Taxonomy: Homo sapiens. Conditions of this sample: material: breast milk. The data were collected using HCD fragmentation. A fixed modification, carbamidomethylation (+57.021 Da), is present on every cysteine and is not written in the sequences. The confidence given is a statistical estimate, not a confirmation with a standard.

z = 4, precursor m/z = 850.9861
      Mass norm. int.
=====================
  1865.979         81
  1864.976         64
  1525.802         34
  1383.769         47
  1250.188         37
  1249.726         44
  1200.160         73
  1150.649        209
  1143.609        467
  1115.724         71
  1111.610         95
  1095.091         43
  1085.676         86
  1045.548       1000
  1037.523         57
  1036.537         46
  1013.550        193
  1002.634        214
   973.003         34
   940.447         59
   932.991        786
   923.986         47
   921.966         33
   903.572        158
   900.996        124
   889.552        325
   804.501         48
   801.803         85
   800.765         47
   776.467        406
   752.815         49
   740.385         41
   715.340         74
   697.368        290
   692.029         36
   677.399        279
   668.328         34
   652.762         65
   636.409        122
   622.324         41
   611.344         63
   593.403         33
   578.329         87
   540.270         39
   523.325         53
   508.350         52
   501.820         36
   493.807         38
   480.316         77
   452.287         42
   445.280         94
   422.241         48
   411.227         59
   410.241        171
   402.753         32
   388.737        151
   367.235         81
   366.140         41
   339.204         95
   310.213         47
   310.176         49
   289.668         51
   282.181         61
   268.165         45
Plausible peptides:
#1 ILPLAQPAVVLPVPQPEIM[Oxidation]EVPKAKDTVYTK (fairly confident)
PTMs: oxidation on M19 | Share of listed intensity explained: 67% | Backbone bonds with an ion: 14 of 30 | Measured neutral mass: 3399.915 Da
Peak assignments: {"268.17": "PAV internal", "282.18": "PLA internal", "310.21": "VLP internal", "367.24": "PAVV internal", "410.24": "PLAQ internal", "411.23": "y3", "422.24": "PVPQ internal", "480.32": "PAVVL internal", "508.35": "b5", "578.33": "PLAQPA internal", "611.34": "y5", "622.32": "y16(3+)", "636.41": "b6", "697.37": "y18(3+)", "715.34": "PEIM[Oxidation]EV internal", "804.50": "b8", "901.00": "y16-CH4SO(2+)", "903.57": "b9", "923.99": "y16-H2O(2+)", "932.99": "y16(2+)", "1002.63": "b10", "1013.55": "y18-CH4SO(2+)", "1036.54": "y18-H2O(2+)", "1045.55": "y18(2+)", "1095.09": "y19(2+)", "1111.61": "y20-CH4SO(2+)", "1115.72": "b11", "1143.61": "y20(2+)", "1150.65": "y10", "1200.16": "y21(2+)", "1249.73": "y11", "1525.80": "y13", "1864.98": "y16", "1865.98": "y16 isotope"}